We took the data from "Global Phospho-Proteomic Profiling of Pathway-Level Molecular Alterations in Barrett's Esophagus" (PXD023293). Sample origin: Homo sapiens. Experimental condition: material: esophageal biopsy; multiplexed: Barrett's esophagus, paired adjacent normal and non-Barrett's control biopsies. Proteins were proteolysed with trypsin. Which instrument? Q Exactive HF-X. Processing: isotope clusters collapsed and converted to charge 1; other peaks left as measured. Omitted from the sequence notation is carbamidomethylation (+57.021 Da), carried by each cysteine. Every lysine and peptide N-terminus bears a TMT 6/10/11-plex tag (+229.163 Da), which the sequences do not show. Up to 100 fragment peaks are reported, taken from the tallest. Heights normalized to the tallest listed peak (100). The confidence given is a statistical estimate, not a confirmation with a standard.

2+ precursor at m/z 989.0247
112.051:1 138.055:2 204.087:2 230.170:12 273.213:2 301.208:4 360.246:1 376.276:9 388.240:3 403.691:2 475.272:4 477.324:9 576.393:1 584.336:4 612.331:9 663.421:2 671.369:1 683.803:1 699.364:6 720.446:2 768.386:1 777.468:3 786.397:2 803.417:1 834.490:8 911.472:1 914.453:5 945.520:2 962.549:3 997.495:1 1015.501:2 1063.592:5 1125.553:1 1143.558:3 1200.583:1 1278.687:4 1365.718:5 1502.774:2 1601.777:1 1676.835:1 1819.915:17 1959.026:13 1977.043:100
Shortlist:
- ASSHSSQTQGGGSVTK	0.99
Modifications: only the fixed ones | Chemical formula: C75[13C]8H139N23[15N]2O30 | Monoisotopic mass: 1976.0329 Da | Matched intensity: 84% | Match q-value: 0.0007 | Protein match: Prelamin-A/C (LMNA, P02545) | Residues: 402-417 | Precursor neutral mass: 1976.035 Da
Assigned peaks: 230.170 = intact tag | 273.213 = a1+ | 301.208 = b1+ | 360.246 = a2+ | 376.276 = y1+ | 388.240 = b2+ | 475.272 = b3+ | 477.324 = y2+ | 576.393 = y3+ | 584.336 = a4+ | 612.331 = b4+ | 663.421 = y4+ | 671.369 = a5+ | 699.364 = b5+ | 720.446 = y5+ | 768.386 = b6-H2O+ | 777.468 = y6+ | 786.397 = b6+ | 834.490 = y7+ | 914.453 = b7+ | 945.520 = y8-NH3+ | 962.549 = y8+ | 997.495 = b8-H2O+ | 1015.501 = b8+ | 1063.592 = y9+ | 1125.553 = b9-H2O+ | 1143.558 = b9+ | 1200.583 = b10+ | 1278.687 = y11+ | 1365.718 = y12+ | 1502.774 = y13+ | 1601.777 = b15+ | 1676.835 = y15+ | 1977.043 = precursor+